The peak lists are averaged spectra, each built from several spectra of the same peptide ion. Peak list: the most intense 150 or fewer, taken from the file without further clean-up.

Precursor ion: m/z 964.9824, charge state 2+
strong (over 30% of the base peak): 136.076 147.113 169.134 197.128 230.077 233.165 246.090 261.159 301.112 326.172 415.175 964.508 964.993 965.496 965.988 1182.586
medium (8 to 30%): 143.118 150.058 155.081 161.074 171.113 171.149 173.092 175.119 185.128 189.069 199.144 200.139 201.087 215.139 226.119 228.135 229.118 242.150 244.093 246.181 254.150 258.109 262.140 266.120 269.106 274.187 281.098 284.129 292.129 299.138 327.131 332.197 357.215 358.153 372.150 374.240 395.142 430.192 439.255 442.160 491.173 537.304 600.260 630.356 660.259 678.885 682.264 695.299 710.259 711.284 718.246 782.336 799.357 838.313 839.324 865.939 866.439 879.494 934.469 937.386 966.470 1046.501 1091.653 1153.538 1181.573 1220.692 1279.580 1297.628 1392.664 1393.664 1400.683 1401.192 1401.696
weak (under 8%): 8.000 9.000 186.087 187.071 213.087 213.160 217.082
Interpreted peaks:
147.113 y1
246.181 y2
374.240 y3
537.304 y4
879.494 y8
1091.653 y10
678.885 y12 2+
327.131 b2
442.160 b3
710.259 b5
838.313 b6
937.386 b7
1279.580 b11
1392.664 b12
357.215 y3-NH3
299.138 a2
682.264 a5
964.993 p 2+
136.076 imm Y
839.324 b6 isotope
965.496 p 2+ isotope
965.988 p 2+ 2nd isotope
1393.664 b12 isotope
Call: YYDMHQVISAALYQVK (confident, 99%)
Molecular formula: C89H133N21O25S; Bond coverage: 12 of 15; Protein: UDP-galactopyranose mutase (glf, P37747); Position in protein: 346-361; Species: Escherichia coli

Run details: The sample analysed here came from Escherichia coli. The peptide ions were fragmented by HCD.